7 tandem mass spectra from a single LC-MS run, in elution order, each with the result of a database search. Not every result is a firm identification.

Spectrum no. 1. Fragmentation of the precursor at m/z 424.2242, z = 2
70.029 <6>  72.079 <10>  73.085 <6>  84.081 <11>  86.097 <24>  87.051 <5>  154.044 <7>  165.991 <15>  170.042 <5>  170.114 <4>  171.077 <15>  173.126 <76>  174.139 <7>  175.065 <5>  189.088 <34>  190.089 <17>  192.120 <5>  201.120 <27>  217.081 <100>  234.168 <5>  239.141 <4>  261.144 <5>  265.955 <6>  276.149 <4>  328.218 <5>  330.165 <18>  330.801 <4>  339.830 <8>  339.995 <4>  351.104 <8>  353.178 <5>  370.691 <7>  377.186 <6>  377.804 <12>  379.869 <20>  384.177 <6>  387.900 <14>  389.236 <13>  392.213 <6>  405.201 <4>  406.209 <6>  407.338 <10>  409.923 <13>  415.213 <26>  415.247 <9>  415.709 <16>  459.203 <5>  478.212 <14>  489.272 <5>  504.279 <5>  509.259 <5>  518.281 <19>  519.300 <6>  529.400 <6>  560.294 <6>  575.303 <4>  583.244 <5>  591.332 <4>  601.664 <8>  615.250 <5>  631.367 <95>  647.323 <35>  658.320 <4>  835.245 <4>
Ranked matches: not identified
Observed mass: 846.434 Da

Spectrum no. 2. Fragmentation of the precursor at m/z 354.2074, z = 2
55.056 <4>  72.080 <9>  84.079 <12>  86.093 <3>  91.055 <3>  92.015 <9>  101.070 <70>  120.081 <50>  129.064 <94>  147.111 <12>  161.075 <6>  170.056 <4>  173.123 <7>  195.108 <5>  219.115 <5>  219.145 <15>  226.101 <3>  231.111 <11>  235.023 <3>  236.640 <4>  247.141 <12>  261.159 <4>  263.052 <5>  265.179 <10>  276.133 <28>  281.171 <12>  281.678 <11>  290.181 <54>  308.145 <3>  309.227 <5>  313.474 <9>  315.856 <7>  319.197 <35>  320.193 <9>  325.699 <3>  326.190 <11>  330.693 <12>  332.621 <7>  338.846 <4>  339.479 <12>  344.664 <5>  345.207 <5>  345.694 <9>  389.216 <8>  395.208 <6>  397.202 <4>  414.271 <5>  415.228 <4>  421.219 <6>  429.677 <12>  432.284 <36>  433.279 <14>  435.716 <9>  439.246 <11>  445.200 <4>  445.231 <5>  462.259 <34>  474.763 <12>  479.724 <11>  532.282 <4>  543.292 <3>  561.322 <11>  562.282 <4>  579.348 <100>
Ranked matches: unknown
Observed mass: 706.400 Da

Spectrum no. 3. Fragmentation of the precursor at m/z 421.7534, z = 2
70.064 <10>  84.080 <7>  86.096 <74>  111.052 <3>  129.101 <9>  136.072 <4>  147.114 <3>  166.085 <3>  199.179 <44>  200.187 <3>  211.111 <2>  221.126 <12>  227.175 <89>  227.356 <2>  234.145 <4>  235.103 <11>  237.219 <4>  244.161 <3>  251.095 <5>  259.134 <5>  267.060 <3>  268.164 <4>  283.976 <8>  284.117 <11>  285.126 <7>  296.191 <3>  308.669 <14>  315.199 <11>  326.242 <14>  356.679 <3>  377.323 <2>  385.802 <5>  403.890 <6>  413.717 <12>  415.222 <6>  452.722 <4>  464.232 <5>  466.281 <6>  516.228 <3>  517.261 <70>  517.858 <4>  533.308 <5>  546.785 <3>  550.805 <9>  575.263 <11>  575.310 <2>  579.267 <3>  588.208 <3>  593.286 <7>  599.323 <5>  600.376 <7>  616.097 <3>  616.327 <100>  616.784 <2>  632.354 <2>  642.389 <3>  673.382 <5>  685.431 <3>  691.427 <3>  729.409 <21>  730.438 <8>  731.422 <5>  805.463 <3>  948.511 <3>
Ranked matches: {"ILVPEGSK": 0.55}
Observed mass: 841.492 Da
Identified fragments: y6 = 616.327 | b2 = 227.175 | L/I immonium = 86.096 | y5 = 517.261 | a2 = 199.179 | y7 = 729.409 | y6^2 = 308.669 | b3 = 326.242 | P immonium = 70.064 | y1-H2O = 129.101 | K-NH3 immonium = 84.080 | y5^2 = 259.134 | y2 = 234.145 | y1 = 147.114

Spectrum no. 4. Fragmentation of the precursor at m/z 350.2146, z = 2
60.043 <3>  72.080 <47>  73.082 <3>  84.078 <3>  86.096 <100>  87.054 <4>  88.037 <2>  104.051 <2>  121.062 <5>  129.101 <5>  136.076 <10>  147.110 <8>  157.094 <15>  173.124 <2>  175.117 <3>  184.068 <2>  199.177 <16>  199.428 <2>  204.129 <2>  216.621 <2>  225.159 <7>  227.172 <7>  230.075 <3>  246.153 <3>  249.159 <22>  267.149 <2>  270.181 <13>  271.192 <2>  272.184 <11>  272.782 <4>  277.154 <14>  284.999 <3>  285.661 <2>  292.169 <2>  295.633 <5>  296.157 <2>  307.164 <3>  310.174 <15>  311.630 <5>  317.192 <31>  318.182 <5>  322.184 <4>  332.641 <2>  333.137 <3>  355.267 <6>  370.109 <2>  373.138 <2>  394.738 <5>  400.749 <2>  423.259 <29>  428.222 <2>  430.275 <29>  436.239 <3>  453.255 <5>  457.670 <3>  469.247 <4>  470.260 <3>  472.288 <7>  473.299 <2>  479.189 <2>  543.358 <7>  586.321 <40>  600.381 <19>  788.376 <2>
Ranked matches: not identified
Observed mass: 698.415 Da

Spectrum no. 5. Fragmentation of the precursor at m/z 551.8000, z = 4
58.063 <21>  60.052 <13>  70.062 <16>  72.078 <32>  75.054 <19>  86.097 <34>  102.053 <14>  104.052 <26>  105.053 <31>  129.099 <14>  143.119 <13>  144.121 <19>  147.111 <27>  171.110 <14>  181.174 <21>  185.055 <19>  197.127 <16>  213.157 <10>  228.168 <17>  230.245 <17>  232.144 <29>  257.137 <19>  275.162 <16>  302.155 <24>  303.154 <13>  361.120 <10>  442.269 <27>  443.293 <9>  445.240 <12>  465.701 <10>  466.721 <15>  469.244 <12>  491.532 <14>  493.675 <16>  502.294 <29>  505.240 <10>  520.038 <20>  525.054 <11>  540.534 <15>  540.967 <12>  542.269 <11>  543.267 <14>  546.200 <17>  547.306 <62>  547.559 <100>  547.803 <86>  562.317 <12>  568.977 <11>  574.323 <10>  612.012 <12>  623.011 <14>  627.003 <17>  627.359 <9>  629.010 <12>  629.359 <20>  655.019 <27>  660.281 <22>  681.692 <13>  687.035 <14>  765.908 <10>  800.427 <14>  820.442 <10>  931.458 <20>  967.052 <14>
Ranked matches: not identified
Observed mass: 2203.171 Da

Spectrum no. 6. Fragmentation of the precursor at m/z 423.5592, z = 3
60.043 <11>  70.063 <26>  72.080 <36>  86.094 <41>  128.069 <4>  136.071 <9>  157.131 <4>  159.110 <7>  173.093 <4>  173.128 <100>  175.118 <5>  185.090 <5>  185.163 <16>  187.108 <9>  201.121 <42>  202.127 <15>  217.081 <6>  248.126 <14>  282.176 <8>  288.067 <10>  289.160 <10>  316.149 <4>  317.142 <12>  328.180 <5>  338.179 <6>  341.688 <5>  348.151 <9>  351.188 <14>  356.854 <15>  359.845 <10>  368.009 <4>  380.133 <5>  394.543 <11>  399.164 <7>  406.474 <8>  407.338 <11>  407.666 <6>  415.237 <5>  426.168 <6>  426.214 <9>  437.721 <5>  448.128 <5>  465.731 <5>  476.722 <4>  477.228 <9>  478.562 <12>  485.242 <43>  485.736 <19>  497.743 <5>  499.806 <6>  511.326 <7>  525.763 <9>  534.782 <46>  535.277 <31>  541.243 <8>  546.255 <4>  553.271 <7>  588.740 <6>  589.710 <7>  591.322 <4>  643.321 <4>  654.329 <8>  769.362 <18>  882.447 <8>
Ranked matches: not identified
Observed mass: 1267.656 Da

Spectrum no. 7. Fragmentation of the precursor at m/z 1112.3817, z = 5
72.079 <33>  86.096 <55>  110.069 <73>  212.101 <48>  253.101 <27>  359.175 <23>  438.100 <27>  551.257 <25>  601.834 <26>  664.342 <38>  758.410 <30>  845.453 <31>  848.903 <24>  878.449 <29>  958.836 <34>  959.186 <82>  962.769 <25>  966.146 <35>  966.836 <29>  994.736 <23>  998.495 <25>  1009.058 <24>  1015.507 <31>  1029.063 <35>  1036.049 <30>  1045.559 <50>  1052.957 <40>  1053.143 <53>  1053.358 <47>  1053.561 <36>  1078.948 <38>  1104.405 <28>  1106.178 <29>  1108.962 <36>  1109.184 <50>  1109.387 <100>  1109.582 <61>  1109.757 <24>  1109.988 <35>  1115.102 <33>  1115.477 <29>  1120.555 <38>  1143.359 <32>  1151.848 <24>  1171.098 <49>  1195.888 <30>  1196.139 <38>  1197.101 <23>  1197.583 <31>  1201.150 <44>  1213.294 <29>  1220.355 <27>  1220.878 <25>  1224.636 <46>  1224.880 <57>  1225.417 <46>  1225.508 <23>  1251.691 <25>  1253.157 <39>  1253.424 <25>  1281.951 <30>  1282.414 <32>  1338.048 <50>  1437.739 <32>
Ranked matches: no reliable match
Observed mass: 5556.872 Da

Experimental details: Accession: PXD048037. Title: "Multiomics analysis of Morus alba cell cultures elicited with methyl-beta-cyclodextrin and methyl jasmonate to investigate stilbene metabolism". Organism of origin: Morus alba. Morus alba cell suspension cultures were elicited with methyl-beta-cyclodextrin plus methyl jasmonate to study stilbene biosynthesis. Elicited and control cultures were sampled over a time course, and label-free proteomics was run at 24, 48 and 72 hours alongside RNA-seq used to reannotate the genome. Proteolytic enzyme: trypsin. Acquisition: CID on 6550 iFunnel Q-TOF LC/MS.